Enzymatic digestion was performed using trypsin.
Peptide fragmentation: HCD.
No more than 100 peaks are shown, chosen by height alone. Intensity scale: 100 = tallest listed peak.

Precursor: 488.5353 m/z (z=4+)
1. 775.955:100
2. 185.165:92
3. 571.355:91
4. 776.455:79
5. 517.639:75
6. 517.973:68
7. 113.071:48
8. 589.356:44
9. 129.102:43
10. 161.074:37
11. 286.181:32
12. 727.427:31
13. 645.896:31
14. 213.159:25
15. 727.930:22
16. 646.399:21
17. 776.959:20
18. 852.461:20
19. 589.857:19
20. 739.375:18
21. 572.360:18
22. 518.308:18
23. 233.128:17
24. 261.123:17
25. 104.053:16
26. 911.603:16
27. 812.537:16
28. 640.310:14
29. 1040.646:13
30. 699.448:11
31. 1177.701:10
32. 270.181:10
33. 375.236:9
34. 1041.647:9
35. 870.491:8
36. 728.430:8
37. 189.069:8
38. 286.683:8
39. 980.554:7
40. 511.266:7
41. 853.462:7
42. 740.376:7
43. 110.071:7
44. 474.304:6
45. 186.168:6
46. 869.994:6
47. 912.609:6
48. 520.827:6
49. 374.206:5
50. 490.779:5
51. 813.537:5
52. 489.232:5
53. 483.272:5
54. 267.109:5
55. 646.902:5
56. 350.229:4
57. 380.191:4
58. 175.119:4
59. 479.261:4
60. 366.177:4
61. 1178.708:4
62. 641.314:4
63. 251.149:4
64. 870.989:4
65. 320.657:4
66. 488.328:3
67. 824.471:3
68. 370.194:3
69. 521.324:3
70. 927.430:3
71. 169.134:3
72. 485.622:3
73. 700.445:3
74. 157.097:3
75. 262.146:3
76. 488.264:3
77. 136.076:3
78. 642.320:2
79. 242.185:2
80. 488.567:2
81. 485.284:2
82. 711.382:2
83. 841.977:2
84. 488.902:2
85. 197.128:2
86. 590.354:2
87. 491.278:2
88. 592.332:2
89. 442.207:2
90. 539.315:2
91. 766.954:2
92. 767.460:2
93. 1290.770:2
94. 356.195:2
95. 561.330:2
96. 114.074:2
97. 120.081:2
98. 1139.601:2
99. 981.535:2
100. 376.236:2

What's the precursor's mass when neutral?
Take the m/z, subtract 1.00728, multiply what remains by 4, and you get 1950.112 Da.

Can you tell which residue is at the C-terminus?
Residue: arginine (R).

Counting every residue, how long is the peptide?
17 residues.

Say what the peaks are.
104.053 M immonium | 110.071 H immonium | 129.102 internal VG-CO | 136.076 Y immonium | 157.097 internal VG | 161.074 internal GM-CO | 169.134 internal PV-CO | 175.119 y1 | 185.165 a2 | 186.168 a2 13C | 189.069 internal GM | 197.128 internal PV | 213.159 b2 | 233.128 internal PY-CO | 242.185 a3 | 251.149 internal LH | 261.123 internal PY | 267.109 internal HE | 270.181 b3 | 286.181 y5++ | 286.683 y5++ 13C | 350.229 y6++ | 366.177 internal HEV | 374.206 internal PYL | 375.236 y3 | 376.236 y3 13C | 380.191 internal LHE | 474.304 y4 | 479.261 internal LHEV | 485.284 y12+++ | 485.622 y12+++ 13C | 511.266 internal PYLH | 517.639 y13+++ | 517.973 y13+++ 13C | 518.308 y13+++ 13C2 | 520.827 y9++ | 521.324 y9++ 13C | 571.355 y5 | 572.360 y5 13C | 589.356 y10++ | 589.857 y10++ 13C | 590.354 y10++ 13C2 | 640.310 internal PYLHE | 641.314 internal PYLHE 13C | 642.320 internal PYLHE 13C2 | 645.896 y11++ | 646.399 y11++ 13C | 646.902 y11++ 13C2 | 699.448 y6 | 700.445 y6 13C | 727.427 y12++ | 727.930 y12++ 13C | 728.430 y12++ 13C2 | 739.375 internal PYLHEV | 740.376 internal PYLHEV 13C | 766.954 y13-H2O++ | 767.460 y13-H2O++ 13C | 775.955 y13++ | 776.455 y13++ 13C | 776.959 y13++ 13C2 | 812.537 y7 | 813.537 y7 13C | 869.994 y15++ | 870.491 y15++ 13C | 870.989 y15++ 13C2 | 911.603 y8 | 912.609 y8 13C | 1040.646 y9 | 1041.647 y9 13C | 1139.601 b10 | 1177.701 y10 | 1178.708 y10 13C

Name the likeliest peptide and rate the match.
LVGMPYLHEVLKPVISR (near certain)

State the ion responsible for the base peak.
m/z 775.955 is y13++: the last 13 residues (PYLHEVLKPVISR), charge 2+.

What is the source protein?
RasGAP-activating-like protein 1 (RASAL1, O95294), residues 357 to 373.

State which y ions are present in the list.
y1, y3, y4, y5, y6, y7, y8, y9, y10, y11, y12, y13 and y15.